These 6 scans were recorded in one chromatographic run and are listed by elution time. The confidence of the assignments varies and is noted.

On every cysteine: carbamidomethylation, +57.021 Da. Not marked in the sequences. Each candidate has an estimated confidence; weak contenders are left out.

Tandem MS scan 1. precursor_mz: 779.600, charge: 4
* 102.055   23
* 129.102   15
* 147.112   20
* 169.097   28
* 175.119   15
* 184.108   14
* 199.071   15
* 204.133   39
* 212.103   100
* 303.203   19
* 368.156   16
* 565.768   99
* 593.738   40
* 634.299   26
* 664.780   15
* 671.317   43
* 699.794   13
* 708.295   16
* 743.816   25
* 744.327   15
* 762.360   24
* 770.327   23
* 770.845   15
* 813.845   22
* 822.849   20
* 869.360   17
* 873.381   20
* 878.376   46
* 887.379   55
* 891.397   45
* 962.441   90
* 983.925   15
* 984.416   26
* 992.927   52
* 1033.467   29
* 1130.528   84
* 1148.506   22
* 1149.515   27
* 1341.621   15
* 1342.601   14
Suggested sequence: TEHGGQDDKSSSVSAASEPNPAAEQSDEVGK via the M+1 peak (secure)
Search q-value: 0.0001
Protein: C3H1-type domain-containing protein (AXG93_1278s1110, A0A176WS34)
Protein's organism: Marchantia polymorpha
Fragment annotation:
212.10	int(PN)
565.77	y11(2+)
962.44	y9
1130.53	y11
887.38	b18(2+)
992.93	b20(2+)
878.38	b18-H2O(2+)
891.40	y8
671.32	y13(2+)
204.13	y2
1033.47	y10
169.10	int(PA)
984.42	b20-NH3(2+)
634.30	y6
743.82	b15(2+)
762.36	y7
102.06	imm E
770.33	b16-H2O(2+)
813.85	b17-H2O(2+)
147.11	y1
822.85	b17(2+)
873.38	y8-H2O
303.20	y3
708.30	b14(2+)
368.16	b3
1341.62	y13
983.93	b20-H2O(2+)
770.85	y15-NH3(2+)
664.78	b13(2+)
129.10	y1-H2O
184.11	int(PN-CO)
699.79	b14-NH3(2+)

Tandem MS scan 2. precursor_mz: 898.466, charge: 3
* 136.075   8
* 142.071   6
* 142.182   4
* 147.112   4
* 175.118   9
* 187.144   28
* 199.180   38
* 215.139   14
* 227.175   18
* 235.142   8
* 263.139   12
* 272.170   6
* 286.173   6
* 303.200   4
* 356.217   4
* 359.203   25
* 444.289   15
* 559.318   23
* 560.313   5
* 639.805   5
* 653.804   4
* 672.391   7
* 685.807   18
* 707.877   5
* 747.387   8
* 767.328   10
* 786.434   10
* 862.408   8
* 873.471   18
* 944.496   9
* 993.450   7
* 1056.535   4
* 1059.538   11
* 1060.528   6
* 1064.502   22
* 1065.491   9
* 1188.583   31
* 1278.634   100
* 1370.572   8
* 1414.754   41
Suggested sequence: no peptide assigned

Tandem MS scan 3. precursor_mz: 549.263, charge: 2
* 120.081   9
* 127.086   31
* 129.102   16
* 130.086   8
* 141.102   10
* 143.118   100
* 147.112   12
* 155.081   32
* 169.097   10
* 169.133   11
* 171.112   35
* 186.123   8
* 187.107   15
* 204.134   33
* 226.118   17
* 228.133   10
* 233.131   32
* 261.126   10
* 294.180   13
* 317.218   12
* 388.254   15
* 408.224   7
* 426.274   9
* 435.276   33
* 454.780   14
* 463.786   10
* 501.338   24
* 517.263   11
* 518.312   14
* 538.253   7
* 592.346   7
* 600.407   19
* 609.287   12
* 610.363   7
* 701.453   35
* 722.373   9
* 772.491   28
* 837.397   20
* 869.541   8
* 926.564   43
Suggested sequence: M[+15.9949]LDIADEFK (secure)
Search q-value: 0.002
Protein: Coatomer subunit gamma (AXG93_2839s1150, A0A176VDS9)
Protein's organism: Marchantia polymorpha
Fragment annotation:
233.13	a2
837.40	y7
129.10	y1-H2O
294.18	y2
609.29	y5
147.11	y1
517.26	precursor-CH4SO(2+)
261.13	b2
722.37	y6
120.08	imm F
130.09	y1-NH3
538.25	y4

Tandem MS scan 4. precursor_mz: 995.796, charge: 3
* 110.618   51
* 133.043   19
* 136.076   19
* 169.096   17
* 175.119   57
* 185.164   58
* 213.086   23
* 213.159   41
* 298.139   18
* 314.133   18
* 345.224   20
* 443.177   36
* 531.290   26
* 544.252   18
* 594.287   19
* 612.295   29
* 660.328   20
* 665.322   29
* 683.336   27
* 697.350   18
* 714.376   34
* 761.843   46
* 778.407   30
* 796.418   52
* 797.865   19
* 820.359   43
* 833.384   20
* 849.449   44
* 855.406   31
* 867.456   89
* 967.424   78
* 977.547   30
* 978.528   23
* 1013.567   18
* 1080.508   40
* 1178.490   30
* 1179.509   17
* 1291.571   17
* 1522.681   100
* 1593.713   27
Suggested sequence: VIETDPAEYCIVAPDTEIFCEGEAVR via the M+2 peak (secure)
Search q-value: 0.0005
Protein: Uncharacterized protein (AXG93_1200s1510, A0A176WJS4)
Protein's organism: Marchantia polymorpha
Fragment annotation:
1522.68	y13
967.42	y8
185.16	a2
175.12	y1
761.84	y13(2+)
820.36	y7
213.16	b2
1080.51	y9
443.18	int(ETDP)
855.41	b8
1178.49	b10
1593.71	y14
531.29	y5
213.09	int(DP)
660.33	y6
345.22	y3
133.04	imm C(cam)
136.08	imm Y
298.14	int(PAE)
314.13	int(TDP)
169.10	int(PA)
1291.57	b11

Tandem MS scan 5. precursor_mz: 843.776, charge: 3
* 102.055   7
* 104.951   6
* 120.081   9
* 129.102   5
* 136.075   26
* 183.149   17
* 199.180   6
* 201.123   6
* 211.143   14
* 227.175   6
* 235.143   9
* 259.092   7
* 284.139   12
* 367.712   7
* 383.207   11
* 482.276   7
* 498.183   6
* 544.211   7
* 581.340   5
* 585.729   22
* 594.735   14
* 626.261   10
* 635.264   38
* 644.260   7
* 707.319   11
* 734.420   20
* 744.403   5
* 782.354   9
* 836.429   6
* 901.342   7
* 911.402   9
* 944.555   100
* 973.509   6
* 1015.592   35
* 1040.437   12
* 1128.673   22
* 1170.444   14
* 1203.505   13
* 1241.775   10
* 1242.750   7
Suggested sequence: QQEEEADAEGTVLLAPLPLVYSR via the M+1 peak (probable)
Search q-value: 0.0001
Protein: NusB/RsmB/TIM44 domain-containing protein (Mp_3g06870, A0AAF6AY55)
Protein's organism: Marchantia polymorpha
Fragment annotation:
944.56	y8
1015.59	y9
136.08	imm Y
1128.67	y10
734.42	y6
183.15	int(PL-CO)
211.14	int(PL)
1170.44	b11-H2O
1241.78	y11
259.09	int(EE)
367.71	y6(2+)
102.06	imm E
901.34	b8
644.26	b5
199.18	int(LL-CO)
498.18	b4-NH3
227.18	int(LL)
201.12	int(TV)

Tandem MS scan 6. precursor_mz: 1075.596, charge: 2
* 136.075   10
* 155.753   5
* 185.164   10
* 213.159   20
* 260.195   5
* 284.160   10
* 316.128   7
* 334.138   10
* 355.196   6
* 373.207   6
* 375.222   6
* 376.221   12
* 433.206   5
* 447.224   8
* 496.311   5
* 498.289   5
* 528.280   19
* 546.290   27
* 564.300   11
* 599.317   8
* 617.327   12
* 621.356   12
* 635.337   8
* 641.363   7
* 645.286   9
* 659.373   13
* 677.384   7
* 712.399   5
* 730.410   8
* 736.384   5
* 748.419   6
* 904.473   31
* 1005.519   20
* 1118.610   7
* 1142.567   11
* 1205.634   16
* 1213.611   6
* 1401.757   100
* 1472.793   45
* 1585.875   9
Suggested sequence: IVYSTIAPVSITPADFVDIK via the M+1 peak (secure)
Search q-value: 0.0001
Protein: glycerophosphodiester phosphodiesterase (AXG93_537s1030, A0A176WEJ8)
Protein's organism: Marchantia polymorpha
Fragment annotation:
1401.76	y13
1472.79	y14
904.47	y8
546.29	b5-H2O
1005.52	y9
213.16	b2
1205.63	y11
659.37	b6-H2O
376.22	b3
621.36	y5
564.30	b5
136.08	imm Y
185.16	a2
334.14	int(ADF)
284.16	int(PVS)
1585.88	y15
645.29	int(PADFVD)
730.41	b7-H2O
677.38	b6
1118.61	y10
375.22	y3
748.42	b7
355.20	int(APVS)
373.21	int(STIA)
260.20	y2
498.29	int(PVSIT)
433.21	int(ADFV)
736.38	y6

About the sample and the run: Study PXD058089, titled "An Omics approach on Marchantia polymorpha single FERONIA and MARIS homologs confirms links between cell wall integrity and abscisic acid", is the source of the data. Taxonomy: Marchantia polymorpha. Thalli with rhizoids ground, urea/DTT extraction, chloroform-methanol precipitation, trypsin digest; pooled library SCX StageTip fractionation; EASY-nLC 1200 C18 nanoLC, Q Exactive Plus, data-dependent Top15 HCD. Protein cleavage by trypsin. Spectra were recorded on Q Exactive Plus using HCD fragmentation.